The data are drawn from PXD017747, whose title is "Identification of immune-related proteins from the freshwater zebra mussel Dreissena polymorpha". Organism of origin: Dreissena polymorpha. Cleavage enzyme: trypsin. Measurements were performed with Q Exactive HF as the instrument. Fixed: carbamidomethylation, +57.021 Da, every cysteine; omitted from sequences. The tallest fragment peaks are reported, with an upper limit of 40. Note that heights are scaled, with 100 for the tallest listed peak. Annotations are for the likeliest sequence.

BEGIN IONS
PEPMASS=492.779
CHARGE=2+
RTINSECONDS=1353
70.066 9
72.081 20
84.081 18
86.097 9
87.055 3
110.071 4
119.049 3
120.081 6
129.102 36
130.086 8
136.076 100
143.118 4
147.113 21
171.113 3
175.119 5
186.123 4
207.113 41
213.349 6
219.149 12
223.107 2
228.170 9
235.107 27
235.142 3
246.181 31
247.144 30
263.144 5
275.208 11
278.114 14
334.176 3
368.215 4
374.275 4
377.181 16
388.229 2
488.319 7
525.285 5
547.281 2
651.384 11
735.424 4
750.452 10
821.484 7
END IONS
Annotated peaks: 147.113: y1 +K; 275.208: y2 +K; 374.275: y3 +V; 488.319: y4 +N; 651.384: y5 +Y; 750.452: y6 +V; 821.484: y7 +A; 235.107: b2 +YA; 334.176: b3 +V; 129.102: y1-18; 130.086: y1-17; 207.113: a2; 143.118: internal AV-28; 171.113: internal AV; 228.170: internal VK; 278.114: internal YN; 377.181: internal VYN; 72.081: immonium V; 84.081: immonium K-17; 87.055: immonium N; 136.076: immonium Y
Putative IDs:
1) YAVYNVKK (0.99)
Elemental formula: C47H73N11O12
Bond coverage: 7 of 7
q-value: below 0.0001
Protein: ADF-H domain-containing protein (DPMN_093834, A0A9D4R1D6)
Taxon: Dreissena polymorpha
Order not fixed by the main ion series: none